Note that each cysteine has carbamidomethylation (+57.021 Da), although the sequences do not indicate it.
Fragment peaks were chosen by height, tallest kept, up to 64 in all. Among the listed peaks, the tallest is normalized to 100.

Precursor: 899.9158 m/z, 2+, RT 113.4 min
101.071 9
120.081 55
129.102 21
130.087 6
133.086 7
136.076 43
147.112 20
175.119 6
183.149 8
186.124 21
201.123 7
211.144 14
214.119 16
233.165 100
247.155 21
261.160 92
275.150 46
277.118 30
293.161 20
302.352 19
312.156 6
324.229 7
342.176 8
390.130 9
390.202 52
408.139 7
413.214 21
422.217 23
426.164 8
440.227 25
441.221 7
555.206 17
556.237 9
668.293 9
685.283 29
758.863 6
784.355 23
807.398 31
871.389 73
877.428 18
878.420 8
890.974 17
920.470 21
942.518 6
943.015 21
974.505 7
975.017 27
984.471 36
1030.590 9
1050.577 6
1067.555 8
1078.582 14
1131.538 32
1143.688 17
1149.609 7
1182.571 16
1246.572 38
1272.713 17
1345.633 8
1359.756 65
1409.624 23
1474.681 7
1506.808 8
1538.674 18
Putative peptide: IFEYDFLSVEDM(+15.99)FK
Estimated probability: 99%
Runners-up: n/a
Mods: oxidation on M12 | Molecular formula: C85H119N15O26S | Matched intensity: 59% | Backbone bonds with an ion: 11 of 13 | Protein match: Peroxisomal acyl-coenzyme A oxidase 3 (ACOX3, O15254) | Protein positions: 85-98 | Taxon: Homo sapiens | Order not fixed by the main ion series: I1-F2, M12-F13
Fragment matches: 120.08 immonium F; 129.10 y1-H2O; 130.09 y1-NH3; 136.08 immonium Y; 147.11 y1; 201.12 internal-LS; 233.17 a2; 261.16 b2; 277.12 internal-FE; 390.13 internal-EYD-H2O; 390.20 b3; 408.14 internal-EYD; 426.16 internal-YDF; 441.22 y3; 555.21 internal-FEYD; 556.24 y4; 668.29 b5; 685.28 y5; 784.36 y6; 871.39 y7; 920.47 y8-CH4SO; 984.47 y8; 1131.54 y9; 1182.57 y10-CH4SO; 1246.57 y10; 1345.63 y11-CH4SO; 1409.62 y11; 1474.68 y12-CH4SO; 1538.67 y12

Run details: Sample from Homo sapiens. The sample: material: cultured breast cancer cells. Proteolytic enzyme: trypsin. Fragmentation mode: HCD.